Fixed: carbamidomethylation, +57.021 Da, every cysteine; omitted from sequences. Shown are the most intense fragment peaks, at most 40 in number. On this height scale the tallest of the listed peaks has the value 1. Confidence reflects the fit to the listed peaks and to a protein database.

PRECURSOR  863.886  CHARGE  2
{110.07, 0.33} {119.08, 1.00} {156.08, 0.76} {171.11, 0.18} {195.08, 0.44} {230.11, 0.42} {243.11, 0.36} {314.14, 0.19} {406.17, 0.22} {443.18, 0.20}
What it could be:
1. TQPTDEEM(ox)LFIYSH [0.85]
Modified residues: oxidation on M8; Monoisotopic mass: 1725.7556 Da; Bonds covered: 4 of 13; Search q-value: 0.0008; Protein match: Acyl-CoA-binding protein (Dbi, P11030); Taxon: Rattus norvegicus; Observed mass: 1725.757 Da
What each peak is: {"y1": 156.08, "b2": 230.11, "y2": 243.11, "Imm-H": 110.07, "y3": 406.17, "int. PTDE": 443.18, "int. PTD": 314.14}

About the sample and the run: The sample comes from Rattus norvegicus. The sample: method: nanoLC-MS/MS, data-dependent acquisition, label-free. Protease: trypsin.